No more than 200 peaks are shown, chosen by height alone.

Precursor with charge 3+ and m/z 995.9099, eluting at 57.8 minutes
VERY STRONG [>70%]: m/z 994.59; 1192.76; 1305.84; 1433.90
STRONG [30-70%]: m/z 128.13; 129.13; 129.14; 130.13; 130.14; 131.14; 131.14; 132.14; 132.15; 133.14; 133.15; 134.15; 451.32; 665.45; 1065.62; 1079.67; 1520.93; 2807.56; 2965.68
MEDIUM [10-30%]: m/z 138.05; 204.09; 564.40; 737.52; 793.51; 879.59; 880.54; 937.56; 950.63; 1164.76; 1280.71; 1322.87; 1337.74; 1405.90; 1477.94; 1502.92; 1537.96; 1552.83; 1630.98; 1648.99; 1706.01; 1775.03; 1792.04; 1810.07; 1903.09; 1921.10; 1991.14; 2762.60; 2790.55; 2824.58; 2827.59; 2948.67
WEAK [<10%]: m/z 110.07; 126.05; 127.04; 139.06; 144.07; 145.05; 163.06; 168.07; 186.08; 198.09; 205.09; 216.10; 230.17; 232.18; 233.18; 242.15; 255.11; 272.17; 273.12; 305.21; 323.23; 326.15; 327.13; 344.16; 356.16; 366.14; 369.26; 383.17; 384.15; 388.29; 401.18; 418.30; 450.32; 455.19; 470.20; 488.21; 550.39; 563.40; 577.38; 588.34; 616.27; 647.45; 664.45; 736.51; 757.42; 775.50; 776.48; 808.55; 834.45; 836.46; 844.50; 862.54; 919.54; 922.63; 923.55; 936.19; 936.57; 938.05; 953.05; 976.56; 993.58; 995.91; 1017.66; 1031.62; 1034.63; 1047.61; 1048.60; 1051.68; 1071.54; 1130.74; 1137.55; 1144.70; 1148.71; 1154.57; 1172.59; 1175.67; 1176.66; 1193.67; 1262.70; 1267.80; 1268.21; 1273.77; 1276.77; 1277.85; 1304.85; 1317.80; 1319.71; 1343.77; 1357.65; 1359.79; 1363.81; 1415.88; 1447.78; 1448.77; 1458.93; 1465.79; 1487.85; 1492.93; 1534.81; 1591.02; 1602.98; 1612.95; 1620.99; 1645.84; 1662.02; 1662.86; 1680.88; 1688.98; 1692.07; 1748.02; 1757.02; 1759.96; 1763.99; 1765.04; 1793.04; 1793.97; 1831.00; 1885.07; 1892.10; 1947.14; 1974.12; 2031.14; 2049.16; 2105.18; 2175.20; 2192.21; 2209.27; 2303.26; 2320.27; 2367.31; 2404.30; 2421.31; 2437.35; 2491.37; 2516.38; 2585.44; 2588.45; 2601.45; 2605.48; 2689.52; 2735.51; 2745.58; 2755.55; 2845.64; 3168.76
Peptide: [+304.2071]-K[+304.2071]AAAELLQSQGSQAGGSQTLK[+304.2071] (high)
Chemical formula: C110[13C]21H224N30[15N]6O41
Bond coverage: 18 of 20
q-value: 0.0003
Protein's organism: Rattus norvegicus
Order not fixed by the main ion series: S12-Q13, A14-G15
Peak assignments:
| m/z | ion |
|---|---|
| 128.13 | reporter ion |
| 129.13 | reporter ion |
| 129.14 | reporter ion |
| 130.13 | reporter ion |
| 130.14 | reporter ion |
| 131.14 | reporter ion |
| 131.14 | reporter ion |
| 132.14 | reporter ion |
| 132.15 | reporter ion |
| 133.14 | reporter ion |
| 133.15 | reporter ion |
| 134.15 | reporter ion |
| 198.09 | internal-QS-H2O |
| 216.10 | internal-QS |
| 242.15 | internal-LQ |
| 255.11 | internal-SQG-H2O |
| 273.12 | internal-SQG |
| 305.21 | whole tag |
| 326.15 | internal-QSQ-H2O |
| 344.16 | internal-QSQ |
| 369.26 | b1(2+) |
| 401.18 | internal-QSQG |
| 451.32 | y1 |
| 564.40 | y2 |
| 588.34 | y9-H2O(2+) |
| 647.45 | y3-H2O |
| 665.45 | y3 |
| 737.52 | b1 |
| 775.50 | y4-H2O |
| 776.48 | y4-NH3 |
| 793.51 | y4 |
| 808.55 | b2 |
| 844.50 | b11-H2O(2+) |
| 862.54 | y5-H2O |
| 879.59 | b3 |
| 880.54 | y5 |
| 922.63 | a4 |
| 937.56 | y6 |
| 950.63 | b4 |
| 995.91 | prec(3+) |
| 1047.61 | y8-H2O |
| 1048.60 | y8-NH3 |
| 1051.68 | a5 |
| 1065.62 | y8 |
| 1079.67 | b5 |
| 1164.76 | a6 |
| 1175.67 | y9-H2O |
| 1176.66 | y9-NH3 |
| 1192.76 | b6 |
| 1262.70 | y10-H2O |
| 1268.21 | b20(2+) |
| 1277.85 | a7 |
| 1280.71 | y10 |
| 1305.84 | b7 |
| 1337.74 | y11 |
| 1405.90 | a8 |
| 1415.88 | b8-H2O |
| 1433.90 | b8 |
| 1447.78 | y12-H2O |
| 1448.77 | y12-NH3 |
| 1465.79 | y12 |
| 1492.93 | a9 |
| 1502.92 | b9-H2O |
| 1520.93 | b9 |
| 1534.81 | y13-H2O |
| 1552.83 | y13 |
| 1620.99 | a10 |
| 1630.98 | b10-H2O |
| 1648.99 | b10 |
| 1662.86 | y14-H2O |
| 1680.88 | y14 |
| 1688.98 | b11-NH3 |
| 1706.01 | b11 |
| 1775.03 | b12-H2O |
| 1793.97 | y15 |
| 1903.09 | b13-H2O |
| 1921.10 | b13 |
| 1974.12 | b14-H2O |
| 2031.14 | b15-H2O |
| 2049.16 | b15 |
| 2175.20 | b17-H2O |
| 2303.26 | b18-H2O |
| 2404.30 | b19-H2O |

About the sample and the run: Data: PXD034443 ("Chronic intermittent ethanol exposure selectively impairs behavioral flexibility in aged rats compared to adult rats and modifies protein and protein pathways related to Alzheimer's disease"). In terms of species, the sample is from Rattus norvegicus. The sample: material: hippocampus; time: aged (70 weeks old at start); tmt mix: ethanol gavage and water gavage rats; fraction: 13. Proteins were cut into peptides with trypsin. MS used: Q Exactive HF.